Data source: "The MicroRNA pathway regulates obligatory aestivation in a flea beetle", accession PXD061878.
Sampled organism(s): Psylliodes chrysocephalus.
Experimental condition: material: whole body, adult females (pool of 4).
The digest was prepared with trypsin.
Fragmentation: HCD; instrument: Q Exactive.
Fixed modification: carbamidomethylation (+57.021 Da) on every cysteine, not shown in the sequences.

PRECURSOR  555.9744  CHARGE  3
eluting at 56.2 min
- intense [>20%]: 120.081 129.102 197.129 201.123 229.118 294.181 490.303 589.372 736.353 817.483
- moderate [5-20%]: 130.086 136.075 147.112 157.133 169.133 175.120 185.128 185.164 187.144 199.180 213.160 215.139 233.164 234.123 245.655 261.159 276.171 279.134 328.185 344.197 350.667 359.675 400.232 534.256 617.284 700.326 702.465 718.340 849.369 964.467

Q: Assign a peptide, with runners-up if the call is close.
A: FKEETTIDLVPVFK, 0.99

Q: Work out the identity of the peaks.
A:
  120.081 imm F
  129.102 y1-H2O
  130.086 y1-NH3
  147.112 y1
  185.164 int. LV-CO
  187.144 int. TI-CO
  197.129 y3^2
  201.123 int. ID-CO
  213.160 int. LV
  215.139 int. TI
  229.118 int. ID
  245.655 y4^2
  276.171 b2
  294.181 y2
  328.185 int. DLV
  344.197 int. PVF
  359.675 b6-H2O^2
  490.303 y4
  534.256 b4
  589.372 y5
  718.340 b6-H2O
  736.353 b6
  817.483 y7
  964.467 b8

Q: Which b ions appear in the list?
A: b2, b4, b6 and b8.

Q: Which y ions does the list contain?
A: y1, y2, y3, y4, y5 and y7.

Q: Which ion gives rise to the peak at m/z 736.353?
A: The ion at m/z 736.353 is b6, corresponding to the first 6 residues (FKEETT), charge 1+.

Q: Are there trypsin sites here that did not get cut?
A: The missed-cleavage count is 1, with no cut after K2.